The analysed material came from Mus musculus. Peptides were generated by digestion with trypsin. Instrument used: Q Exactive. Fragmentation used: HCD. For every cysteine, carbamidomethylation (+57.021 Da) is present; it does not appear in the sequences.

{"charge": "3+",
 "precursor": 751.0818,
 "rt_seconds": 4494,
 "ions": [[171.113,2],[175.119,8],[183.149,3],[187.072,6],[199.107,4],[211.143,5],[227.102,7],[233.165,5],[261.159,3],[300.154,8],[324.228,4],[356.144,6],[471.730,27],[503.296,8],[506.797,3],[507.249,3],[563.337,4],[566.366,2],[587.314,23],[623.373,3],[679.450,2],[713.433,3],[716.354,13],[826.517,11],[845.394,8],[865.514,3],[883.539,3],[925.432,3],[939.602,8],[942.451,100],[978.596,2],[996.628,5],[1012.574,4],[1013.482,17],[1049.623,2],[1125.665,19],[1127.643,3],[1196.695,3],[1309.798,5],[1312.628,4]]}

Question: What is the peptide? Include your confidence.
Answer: FLK(+114.04)PLLIGELAPEEPSLDR (0.99)

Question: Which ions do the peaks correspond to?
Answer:
- IG internal, 171.11
- y1, 175.12
- PL-28 internal, 183.15
- GE internal, 187.07
- PE-28 internal, 199.11
- PL internal, 211.14
- PE internal, 227.10
- a2, 233.17
- b2, 261.16
- IGE internal, 300.15
- PLL internal, 324.23
- PEE internal, 356.14
- y8(2+), 471.73
- b3, 503.30
- y9(2+), 507.25
- b9(2+), 563.34
- LK(+114.04)PL internal, 566.37
- y5, 587.31
- PLLIGE internal, 623.37
- b5, 713.43
- y6, 716.35
- b6, 826.52
- y7, 845.39
- y8-17, 925.43
- b7, 939.60
- y8, 942.45
- b8, 996.63
- y9, 1013.48
- b9, 1125.67
- y12, 1312.63

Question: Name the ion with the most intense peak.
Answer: At m/z 942.451 the ion is y8, which denotes the last 8 residues (PEEPSLDR), charge 1+.

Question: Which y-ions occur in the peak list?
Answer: y1, y5, y6, y7, y8, y9 and y12.